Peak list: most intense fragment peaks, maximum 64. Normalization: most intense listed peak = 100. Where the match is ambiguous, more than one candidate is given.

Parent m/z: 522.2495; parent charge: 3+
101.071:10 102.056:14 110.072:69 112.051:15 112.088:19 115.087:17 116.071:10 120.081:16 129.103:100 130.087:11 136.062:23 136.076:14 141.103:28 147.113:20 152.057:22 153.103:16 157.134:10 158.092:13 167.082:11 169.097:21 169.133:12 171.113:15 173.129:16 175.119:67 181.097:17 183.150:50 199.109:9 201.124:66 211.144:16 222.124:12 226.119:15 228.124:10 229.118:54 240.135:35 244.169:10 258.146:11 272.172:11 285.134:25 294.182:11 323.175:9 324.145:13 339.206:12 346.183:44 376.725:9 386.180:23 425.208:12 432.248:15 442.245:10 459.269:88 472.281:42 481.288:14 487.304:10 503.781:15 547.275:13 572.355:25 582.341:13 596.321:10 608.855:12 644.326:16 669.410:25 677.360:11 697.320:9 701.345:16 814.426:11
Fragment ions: 175.119 (y1), 346.183 (y3), 459.269 (y4), 572.355 (y5), 669.410 (y6), 258.146 (b2), 158.092 (y1-17), 442.245 (y4-17), 376.725 (y7-98^2), 240.135 (b2-18), 339.206 (b3-18), 697.320 (b6-18), 102.056 (a1), 112.088 (immonium R-17)
Top candidate: EKVEDNT(+79.97)PILGNR
Confidence in the match: near certain
Runners-up: nothing close
Explained intensity: 27%; Backbone bonds with an ion: 6 of 12; Organism: Neurospora crassa; Residues the ladder does not order: E1-K2, V3-T7, G11-N12

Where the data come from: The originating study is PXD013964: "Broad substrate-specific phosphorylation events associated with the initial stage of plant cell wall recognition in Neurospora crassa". Taxon: Neurospora crassa. Experimental condition: strain: FGSC 2489; genotype: wild type; medium: Vogel's salts, pre-grown on 2% sucrose; treatment: D-xylose; dose: 2 mM; time: 2 minute; extract: IMAC phosphopeptide enrichment. Proteins were proteolysed with trypsin. Instrument: Q Exactive.